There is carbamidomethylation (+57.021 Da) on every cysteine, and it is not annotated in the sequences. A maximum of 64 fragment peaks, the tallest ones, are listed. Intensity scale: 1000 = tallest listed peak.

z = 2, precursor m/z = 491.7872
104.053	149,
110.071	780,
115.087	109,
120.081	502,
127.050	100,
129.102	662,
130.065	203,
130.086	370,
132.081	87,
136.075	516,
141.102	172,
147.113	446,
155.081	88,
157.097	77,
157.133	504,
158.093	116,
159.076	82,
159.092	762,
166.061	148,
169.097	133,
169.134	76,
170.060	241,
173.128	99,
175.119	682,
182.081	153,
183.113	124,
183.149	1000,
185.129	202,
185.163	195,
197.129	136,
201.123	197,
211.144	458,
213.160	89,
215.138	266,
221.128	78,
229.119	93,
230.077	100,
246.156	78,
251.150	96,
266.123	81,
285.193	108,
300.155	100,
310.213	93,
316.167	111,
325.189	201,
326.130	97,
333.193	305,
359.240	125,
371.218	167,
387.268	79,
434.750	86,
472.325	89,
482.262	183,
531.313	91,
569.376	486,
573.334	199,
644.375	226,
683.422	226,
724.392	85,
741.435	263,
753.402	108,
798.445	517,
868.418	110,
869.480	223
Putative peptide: LADNPLLAR
Probability correct: 99%
Also possible: none close
Formula: C43H75N13O13
Theoretical neutral mass: 981.5607 Da
Bonds covered: 8 of 8
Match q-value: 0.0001
Source protein: Phosphoenolpyruvate carboxylase (ppc, Q1LJQ3)
Species: Cupriavidus metallidurans
Measured neutral mass: 981.560 Da
Peak annotations:
- 157.133: a_2+
- 158.093: y_1-NH3+
- 175.119: y_1+
- 185.129: b_2+
- 246.156: y_2+
- 285.193: y_5++
- 300.155: b_3+
- 325.189: int NPL
- 359.240: y_3+
- 472.325: y_4+
- 569.376: y_5+
- 683.422: y_6+
- 798.445: y_7+
- 869.480: y_8+

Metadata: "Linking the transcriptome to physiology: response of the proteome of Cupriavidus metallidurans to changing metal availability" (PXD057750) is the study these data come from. Sample species: Cupriavidus metallidurans CH34. Ultrasonication, ultracentrifugation into soluble and membrane fractions, SP3 digestion with trypsin/Lys-C, C18 cleanup; 180 min nanoLC gradient, Orbitrap Exploris 480 with FAIMS, label-free. Recorded for this sample: medium: Tris-buffered mineral salt medium with sodium gluconate. Proteins were subjected to digestion with trypsin. Acquisition details: instrument Orbitrap Exploris 480, fragmentation HCD.